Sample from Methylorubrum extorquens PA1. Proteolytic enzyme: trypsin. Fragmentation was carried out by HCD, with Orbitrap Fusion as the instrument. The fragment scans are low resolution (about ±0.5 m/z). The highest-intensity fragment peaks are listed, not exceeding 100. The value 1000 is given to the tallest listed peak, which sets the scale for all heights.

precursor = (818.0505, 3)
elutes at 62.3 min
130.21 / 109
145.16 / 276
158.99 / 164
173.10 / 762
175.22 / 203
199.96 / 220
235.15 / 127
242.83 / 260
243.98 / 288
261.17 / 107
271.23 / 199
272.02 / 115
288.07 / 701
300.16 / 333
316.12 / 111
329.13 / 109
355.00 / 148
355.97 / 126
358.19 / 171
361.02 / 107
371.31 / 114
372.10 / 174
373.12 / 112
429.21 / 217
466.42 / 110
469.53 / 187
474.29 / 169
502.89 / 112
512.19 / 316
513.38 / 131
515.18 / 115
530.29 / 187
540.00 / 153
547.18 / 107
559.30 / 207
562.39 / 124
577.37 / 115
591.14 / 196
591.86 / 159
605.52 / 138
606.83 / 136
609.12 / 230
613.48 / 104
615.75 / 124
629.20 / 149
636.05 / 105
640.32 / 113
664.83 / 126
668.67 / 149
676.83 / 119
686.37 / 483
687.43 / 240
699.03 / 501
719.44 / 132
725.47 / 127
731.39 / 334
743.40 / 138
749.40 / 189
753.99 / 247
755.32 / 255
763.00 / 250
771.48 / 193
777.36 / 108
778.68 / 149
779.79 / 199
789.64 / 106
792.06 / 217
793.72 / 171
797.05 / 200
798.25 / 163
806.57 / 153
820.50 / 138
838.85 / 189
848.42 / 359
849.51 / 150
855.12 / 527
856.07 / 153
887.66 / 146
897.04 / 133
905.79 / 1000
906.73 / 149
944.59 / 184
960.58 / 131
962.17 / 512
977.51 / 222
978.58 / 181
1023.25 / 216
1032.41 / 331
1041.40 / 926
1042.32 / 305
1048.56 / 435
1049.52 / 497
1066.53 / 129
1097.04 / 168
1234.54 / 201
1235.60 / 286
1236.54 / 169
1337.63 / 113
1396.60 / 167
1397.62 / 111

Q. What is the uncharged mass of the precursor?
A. The calculation (m/z − 1.00728) × 3 returns 2451.130 Da.

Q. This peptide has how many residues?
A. 22 amino acid residues.

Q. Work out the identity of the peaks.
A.
ion	m/z
a1	145.16
b1	173.10
y1	175.22
b2	243.98
y3	361.02
b3	372.10
b4	429.21
y4	474.29
b5-18	512.19
b5-18 M+1	513.38
b5	530.29
y6	686.37
y6 M+1	687.43
y12^2+	699.03
y13^2+	763.00
y15^2+	855.12
y16^2+	905.79
y17^2+	962.17
y19^2+	1041.40
y9-17	1049.52
y9	1066.53
y12	1396.60
y12 M+1	1397.62

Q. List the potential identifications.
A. (+43.01)-EAQGTLTALQSENENHPDIADR
How sure: very likely, 90%

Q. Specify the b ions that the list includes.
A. b1, b2, b3, b4 and b5.

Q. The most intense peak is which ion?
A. m/z 905.79: y16^2+, the last 16 residues (TALQSENENHPDIADR), charge 2+.